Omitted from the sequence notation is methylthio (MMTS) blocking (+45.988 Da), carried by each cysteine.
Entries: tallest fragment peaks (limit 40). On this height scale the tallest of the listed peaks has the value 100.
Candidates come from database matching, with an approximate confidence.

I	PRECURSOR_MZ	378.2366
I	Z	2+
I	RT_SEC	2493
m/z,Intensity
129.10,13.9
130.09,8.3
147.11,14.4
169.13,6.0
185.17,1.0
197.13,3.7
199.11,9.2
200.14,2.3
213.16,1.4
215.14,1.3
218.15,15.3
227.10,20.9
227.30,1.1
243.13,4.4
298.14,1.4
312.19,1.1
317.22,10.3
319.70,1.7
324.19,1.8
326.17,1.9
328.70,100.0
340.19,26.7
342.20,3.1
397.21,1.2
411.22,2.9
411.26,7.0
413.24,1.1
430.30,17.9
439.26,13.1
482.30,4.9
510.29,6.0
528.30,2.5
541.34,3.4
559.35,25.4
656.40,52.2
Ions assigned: 147.11 y1 +K | 218.15 y2 +A | 317.22 y3 +V | 430.30 y4 +L | 559.35 y5 +E | 656.40 y6 +P | 328.70 y6 2+ | 197.13 b2 +VP | 326.17 b3 +E | 439.26 b4 +L | 129.10 y1-H2O | 130.09 y1-NH3 | 200.14 y2-H2O | 541.34 y5-H2O | 319.70 y6-H2O 2+ | 169.13 a2 | 411.26 a4 | 185.17 int LV-CO | 199.11 int PE-CO | 213.16 int LV | 215.14 int EL-CO | 227.10 int PE | 243.13 int EL | 324.19 int ELV-H2O | 340.19 int PEL | 342.20 int ELV | 413.24 int ELVA | 510.29 int PELVA
Leading candidate: VPELVAK [99%]
Chemical formula: C35H62N8O10
Monoisotopic mass: 754.4589 Da
Mass error: -0.3 ppm
Explained intensity: 96%

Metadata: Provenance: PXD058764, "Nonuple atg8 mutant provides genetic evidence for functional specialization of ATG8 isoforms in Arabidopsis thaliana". Organism of origin: Arabidopsis thaliana. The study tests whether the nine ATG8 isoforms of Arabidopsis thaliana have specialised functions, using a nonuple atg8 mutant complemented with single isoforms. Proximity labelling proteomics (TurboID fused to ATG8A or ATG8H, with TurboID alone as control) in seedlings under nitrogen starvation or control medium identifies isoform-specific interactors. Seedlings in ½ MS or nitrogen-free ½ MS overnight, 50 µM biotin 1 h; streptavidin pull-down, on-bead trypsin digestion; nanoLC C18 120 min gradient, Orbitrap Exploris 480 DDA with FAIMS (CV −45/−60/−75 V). Sample details: strain: Col-0; material: seedlings, 7-day-old; extract: streptavidin pull-down of biotinylated proteins, on-bead trypsin digest. Proteolysis: trypsin. Spectra were recorded on Orbitrap Exploris 480 using HCD fragmentation.